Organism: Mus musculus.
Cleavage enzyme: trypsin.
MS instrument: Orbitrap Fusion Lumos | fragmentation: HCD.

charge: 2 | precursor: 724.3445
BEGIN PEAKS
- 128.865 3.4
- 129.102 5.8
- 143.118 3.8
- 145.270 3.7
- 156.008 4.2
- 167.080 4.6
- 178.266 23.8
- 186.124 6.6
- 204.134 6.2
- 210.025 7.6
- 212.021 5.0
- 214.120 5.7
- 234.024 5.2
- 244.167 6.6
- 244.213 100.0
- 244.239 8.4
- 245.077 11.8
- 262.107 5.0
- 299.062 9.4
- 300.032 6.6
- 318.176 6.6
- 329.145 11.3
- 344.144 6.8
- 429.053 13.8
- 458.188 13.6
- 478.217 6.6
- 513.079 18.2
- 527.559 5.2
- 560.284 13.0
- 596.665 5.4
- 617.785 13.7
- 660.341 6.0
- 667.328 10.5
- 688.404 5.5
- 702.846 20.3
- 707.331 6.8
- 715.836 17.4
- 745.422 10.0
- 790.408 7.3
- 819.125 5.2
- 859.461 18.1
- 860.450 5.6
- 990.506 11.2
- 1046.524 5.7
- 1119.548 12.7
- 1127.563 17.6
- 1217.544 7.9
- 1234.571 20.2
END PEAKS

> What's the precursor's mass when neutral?
By the relation M = (m/z − 1.00728) × 2, M is 1446.674 Da.

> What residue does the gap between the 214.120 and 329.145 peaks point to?
The gap comes to 115.025. The residue that fits is aspartate (D), residue mass 115.027.

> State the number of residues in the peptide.
Its length is 13 residues.

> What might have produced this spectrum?
(carb)-AVDEMNGKELNGK, probable

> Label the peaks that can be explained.
129.102 y1-H2O, 186.124 a2, 204.134 y2, 214.120 b2, 318.176 y3, 329.145 b3, 344.144 internal VDE, 458.188 b4, 560.284 y10++, 617.785 y11++, 667.328 y12++, 688.404 y6, 715.836 precursor-NH3++, 745.422 y7, 859.461 y8, 990.506 y9, 1119.548 y10, 1217.544 y11-NH3, 1234.571 y11

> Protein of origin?
Polyadenylate-binding protein 1 (Pabpc1, P29341), residues 247 to 259; number of other genes with the same peptide: 2.

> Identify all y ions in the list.
y2, y3, y6, y7, y8, y9, y10, y11 and y12.

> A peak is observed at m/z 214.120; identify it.
mz=214.120; ion=b2; description=the first 2 residues (AV), charge 1+